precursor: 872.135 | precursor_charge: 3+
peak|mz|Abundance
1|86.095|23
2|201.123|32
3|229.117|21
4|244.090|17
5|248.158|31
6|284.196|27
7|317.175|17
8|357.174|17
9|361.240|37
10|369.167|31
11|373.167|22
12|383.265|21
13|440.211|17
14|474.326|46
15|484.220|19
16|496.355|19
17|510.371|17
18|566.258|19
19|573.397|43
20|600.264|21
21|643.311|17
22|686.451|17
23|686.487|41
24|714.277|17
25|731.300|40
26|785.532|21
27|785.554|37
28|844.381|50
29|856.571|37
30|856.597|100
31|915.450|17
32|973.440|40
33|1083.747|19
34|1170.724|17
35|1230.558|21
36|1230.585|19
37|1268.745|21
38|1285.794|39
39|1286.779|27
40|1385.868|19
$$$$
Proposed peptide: DLDQQMIEWAVDSNIAVLVLLTK, 0.99
Mods: none | Elemental formula: C117H192N28O37S | Calculated monoisotopic mass: 2613.3724 Da | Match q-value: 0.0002 | Taxon: Escherichia coli | Precursor neutral mass: 2613.383 Da
Fragment assignments: 248.16 -> y2 | 361.24 -> y3 | 474.33 -> y4 | 573.40 -> y5 | 686.49 -> y6 | 785.55 -> y7 | 856.60 -> y8 | 1170.72 -> y11 | 1285.79 -> y12 | 229.12 -> b2 | 600.26 -> b5 | 731.30 -> b6 | 844.38 -> b7 | 973.44 -> b8 | 1230.56 -> b10 | 1268.75 -> y12-NH3 | 714.28 -> b6-NH3 | 201.12 -> a2 | 244.09 -> internal DQ | 284.20 -> internal IAV | 357.17 -> internal LDQ | 383.27 -> internal AVLV | 86.10 -> L/I immonium

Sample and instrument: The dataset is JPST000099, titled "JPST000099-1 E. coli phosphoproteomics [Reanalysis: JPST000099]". Species sampled: Escherichia coli. Recorded for this sample: extract: phosphopeptide enrichment. Proteins were digested with trypsin. For these measurements the instrument was TripleTOF 5600.